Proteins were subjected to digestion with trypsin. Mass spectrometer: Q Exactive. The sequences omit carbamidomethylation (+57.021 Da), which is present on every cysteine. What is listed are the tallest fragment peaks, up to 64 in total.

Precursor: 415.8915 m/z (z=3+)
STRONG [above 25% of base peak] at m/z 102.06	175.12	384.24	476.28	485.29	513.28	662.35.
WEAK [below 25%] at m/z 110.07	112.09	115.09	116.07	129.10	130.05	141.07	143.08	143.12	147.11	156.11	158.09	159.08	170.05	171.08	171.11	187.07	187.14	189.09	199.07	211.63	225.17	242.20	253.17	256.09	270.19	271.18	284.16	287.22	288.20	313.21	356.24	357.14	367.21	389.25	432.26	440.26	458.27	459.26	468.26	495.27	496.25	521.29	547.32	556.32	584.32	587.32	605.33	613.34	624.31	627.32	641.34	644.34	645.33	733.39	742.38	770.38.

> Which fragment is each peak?
m/z 102.06: imm. E
m/z 112.09: imm. R-NH3
m/z 158.09: y_1-NH3
m/z 159.08: internal-GE-CO
m/z 171.08: internal-ST-H2O
m/z 175.12: y_1
m/z 187.07: internal-GE
m/z 189.09: internal-ST
m/z 242.20: a_2
m/z 253.17: b_2-NH3
m/z 270.19: b_2
m/z 271.18: y_2-NH3
m/z 288.20: y_2
m/z 356.24: a_3
m/z 367.21: b_3-NH3
m/z 384.24: b_3
m/z 389.25: y_3
m/z 458.27: y_4-H2O
m/z 459.26: y_4-NH3
m/z 476.28: y_4
m/z 485.29: a_4
m/z 495.27: b_4-H2O
m/z 496.25: b_4-NH3
m/z 513.28: b_4
m/z 556.32: a_5
m/z 584.32: b_5
m/z 587.32: y_5-H2O
m/z 605.33: y_5
m/z 613.34: a_6
m/z 624.31: b_6-NH3
m/z 641.34: b_6
m/z 644.34: y_6-H2O
m/z 662.35: y_6
m/z 733.39: y_7
m/z 742.38: a_7
m/z 770.38: b_7

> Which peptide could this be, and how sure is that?
RLNEAGESTIR
Posterior probability: 99%